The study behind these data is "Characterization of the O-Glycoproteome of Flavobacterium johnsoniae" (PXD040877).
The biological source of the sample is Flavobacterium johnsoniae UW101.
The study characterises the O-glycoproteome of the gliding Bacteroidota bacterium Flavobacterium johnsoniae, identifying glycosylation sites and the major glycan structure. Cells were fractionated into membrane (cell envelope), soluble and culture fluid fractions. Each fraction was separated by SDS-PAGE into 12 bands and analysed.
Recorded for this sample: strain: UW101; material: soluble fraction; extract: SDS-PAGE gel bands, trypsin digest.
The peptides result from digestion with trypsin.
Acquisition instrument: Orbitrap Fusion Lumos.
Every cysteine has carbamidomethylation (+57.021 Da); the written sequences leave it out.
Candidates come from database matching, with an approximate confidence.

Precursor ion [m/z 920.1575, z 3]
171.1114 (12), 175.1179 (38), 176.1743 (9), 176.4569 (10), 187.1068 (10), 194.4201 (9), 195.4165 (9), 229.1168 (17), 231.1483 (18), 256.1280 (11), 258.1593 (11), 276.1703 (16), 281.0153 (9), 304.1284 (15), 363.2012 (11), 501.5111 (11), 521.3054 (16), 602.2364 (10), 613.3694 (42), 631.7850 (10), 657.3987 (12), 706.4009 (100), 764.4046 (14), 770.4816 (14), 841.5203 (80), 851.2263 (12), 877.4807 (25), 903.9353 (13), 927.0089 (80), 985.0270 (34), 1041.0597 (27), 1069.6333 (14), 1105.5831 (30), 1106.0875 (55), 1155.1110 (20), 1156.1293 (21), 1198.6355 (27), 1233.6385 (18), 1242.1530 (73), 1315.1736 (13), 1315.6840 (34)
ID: KFSSVELDVVQDADRLDAIGAIGIAR, 99%
Modifications: none; Chemical formula: C120H200N34O40; Mass error: -5.6 ppm; Matched intensity: 76%; Cleavages seen: 15 of 25; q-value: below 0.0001; Protein match: Metal dependent phosphohydrolase (Fjoh_0967, A5FLC2); Residues: 111-136; Organism: Flavobacterium johnsoniae
Assigned peaks: 706.4009 [y14++], 841.5203 [y9], 927.0089 [y18++], 1242.1530 [y24++], 1106.0875 [y21++ 13C], 613.3694 [y12++], 175.1179 [y1], 1315.6840 [y25++], 1105.5831 [y21++], 1198.6355 [y23++], 1041.0597 [y20++], 877.4807 [y17++], 1155.1110 [y22++], 1233.6385 [y24-NH3++], 229.1168 [int(VE)], 276.1703 [b2], 770.4816 [y8], 1069.6333 [y11], 171.1114 [int(IG)], 657.3987 [y7], 258.1593 [b2-H2O], 363.2012 [b3], 187.1068 [int(SV)]